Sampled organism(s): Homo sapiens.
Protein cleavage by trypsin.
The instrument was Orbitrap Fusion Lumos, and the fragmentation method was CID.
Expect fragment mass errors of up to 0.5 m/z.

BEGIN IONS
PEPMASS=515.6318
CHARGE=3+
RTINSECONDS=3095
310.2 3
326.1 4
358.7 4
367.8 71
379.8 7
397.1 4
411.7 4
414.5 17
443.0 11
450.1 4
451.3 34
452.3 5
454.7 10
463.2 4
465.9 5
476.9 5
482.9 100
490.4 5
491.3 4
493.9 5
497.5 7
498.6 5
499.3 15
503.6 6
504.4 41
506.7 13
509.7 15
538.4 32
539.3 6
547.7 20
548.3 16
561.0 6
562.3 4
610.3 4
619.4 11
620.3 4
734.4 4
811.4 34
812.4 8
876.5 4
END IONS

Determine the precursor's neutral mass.
1543.874 Da, which is the difference m/z − 1.00728 multiplied by 3.

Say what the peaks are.
367.8 y4²⁺, 451.3 y1, 454.7 b5²⁺, 482.9 y6²⁺, 504.4 b6²⁺, 509.7 precursor-H2O³⁺, 538.4 y2, 539.3 y2 M+1, 547.7 b7²⁺ or y7²⁺, 619.4 y3-H2O, 734.4 y4, 811.4 b4, 812.4 b4 M+1

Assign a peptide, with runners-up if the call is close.
[TMTpro]-FETEPVSK[TMTpro]
Match probability: 0.99
Runners-up: none found

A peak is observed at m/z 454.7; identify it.
m/z 454.7 is assigned as b5²⁺, that is, the first 5 residues (FETEP), charge 2+.

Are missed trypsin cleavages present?
Zero missed sites.